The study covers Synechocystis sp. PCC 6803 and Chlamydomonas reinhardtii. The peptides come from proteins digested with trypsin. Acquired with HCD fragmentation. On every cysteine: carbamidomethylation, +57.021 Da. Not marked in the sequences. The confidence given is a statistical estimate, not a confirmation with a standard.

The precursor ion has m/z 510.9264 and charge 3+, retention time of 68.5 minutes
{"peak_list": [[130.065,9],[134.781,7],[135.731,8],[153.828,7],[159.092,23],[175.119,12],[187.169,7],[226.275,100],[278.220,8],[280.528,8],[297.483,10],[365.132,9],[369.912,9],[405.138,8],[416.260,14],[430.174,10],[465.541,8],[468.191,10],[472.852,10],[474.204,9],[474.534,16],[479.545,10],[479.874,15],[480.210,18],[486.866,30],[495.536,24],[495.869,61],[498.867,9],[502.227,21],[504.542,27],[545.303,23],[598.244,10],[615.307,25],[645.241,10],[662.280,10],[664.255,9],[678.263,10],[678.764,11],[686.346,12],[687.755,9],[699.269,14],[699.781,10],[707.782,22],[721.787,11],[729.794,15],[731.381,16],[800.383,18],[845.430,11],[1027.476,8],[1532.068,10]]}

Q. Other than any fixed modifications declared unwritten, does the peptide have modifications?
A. None.

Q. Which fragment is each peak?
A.
159.092 W immonium
175.119 y1
416.260 y3
430.174 NWE internal
502.227 b4
545.303 y4
615.307 b5
686.346 b6
731.381 y5
800.383 b7
845.430 y6

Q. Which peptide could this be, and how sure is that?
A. RDETLANWEQLR, probability 99%

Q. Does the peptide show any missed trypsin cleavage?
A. Total missed: 1 (after R1).

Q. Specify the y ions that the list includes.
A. y1, y3, y4, y5 and y6.